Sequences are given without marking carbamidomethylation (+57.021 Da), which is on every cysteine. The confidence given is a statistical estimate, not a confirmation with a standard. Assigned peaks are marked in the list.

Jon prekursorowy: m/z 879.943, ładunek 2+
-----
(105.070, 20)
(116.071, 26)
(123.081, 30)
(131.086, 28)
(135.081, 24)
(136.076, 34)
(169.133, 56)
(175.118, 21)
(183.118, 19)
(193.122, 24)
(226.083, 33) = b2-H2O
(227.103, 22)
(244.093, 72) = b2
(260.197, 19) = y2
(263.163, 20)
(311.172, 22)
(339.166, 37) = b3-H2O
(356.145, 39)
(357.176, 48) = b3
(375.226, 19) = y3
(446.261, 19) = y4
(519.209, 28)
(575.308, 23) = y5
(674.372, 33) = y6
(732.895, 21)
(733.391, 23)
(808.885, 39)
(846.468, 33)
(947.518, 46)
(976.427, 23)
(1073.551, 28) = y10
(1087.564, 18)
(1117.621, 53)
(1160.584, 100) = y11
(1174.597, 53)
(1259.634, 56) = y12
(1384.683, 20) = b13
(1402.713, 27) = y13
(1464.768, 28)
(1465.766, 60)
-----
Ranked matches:
1) ENLE[+14.0157]VSGENVVEADLK (confidence 85%)
2) another sequence or form (confidence 15%)
Monoisotopic mass: 1757.8683 Da | Intensity explained: 40% | Cleavages seen: 10 of 15 | Source protein: Cytochrome b-c1 complex subunit 2, mitochondrial (QCR2, P07257) | Residues: 183-198 | Measured neutral mass: 1757.871 Da

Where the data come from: Organism of origin: Saccharomyces cerevisiae. Conditions of this sample: material: mitochondria. The peptides come from proteins digested with trypsin. The data come from Orbitrap Exploris 480.